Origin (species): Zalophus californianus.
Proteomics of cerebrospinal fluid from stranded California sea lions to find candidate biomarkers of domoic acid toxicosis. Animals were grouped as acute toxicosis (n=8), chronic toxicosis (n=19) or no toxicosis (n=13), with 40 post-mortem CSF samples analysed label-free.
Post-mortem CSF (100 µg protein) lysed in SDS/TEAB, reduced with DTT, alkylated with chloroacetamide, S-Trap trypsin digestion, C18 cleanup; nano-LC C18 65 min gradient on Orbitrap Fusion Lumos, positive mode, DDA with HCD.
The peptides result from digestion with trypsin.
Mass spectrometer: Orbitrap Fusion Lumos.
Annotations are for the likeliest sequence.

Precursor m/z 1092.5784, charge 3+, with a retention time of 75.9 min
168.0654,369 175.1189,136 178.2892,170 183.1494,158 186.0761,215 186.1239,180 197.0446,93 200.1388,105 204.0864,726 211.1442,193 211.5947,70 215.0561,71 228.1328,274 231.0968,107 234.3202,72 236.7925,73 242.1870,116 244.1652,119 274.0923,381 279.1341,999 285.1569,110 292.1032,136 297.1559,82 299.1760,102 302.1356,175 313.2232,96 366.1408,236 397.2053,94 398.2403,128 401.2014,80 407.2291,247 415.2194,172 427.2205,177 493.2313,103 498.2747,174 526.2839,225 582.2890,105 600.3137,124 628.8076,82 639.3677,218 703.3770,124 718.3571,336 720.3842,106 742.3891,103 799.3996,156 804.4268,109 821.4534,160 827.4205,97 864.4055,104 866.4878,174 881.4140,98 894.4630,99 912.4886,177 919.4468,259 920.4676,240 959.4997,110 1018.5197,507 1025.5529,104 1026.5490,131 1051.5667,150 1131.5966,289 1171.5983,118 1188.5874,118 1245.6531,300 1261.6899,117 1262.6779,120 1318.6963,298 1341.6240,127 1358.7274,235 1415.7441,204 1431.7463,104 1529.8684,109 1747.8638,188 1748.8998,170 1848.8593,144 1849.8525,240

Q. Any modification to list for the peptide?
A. Modifications to report: none.

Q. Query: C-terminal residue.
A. That is tyrosine (Y).

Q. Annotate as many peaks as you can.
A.
y2 279.1341
y3 407.2291
y6 720.3842
y7 821.4534
y9 1051.5667
y9(2+) 526.2839
y11 1261.6899
y12 1318.6963
y17 1747.8638
y19(2+) 959.4997
b5 493.2313
b7 703.3770
b8 804.4268
b9 919.4468
b10 1018.5197
b11 1131.5966
b12 1245.6531
b13 1358.7274
b14 1415.7441
GIG internal 228.1328
NIG internal 285.1569
TEA internal 302.1356
ALK internal 313.2232
INIG internal 398.2403
VTEA internal 401.2014
TEAL internal 415.2194
PITD internal 427.2205
PITDVI internal 639.3677

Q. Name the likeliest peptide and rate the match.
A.
- GYSGKPITDVINIGIGGSDLGPLMVTEALKPY (99%)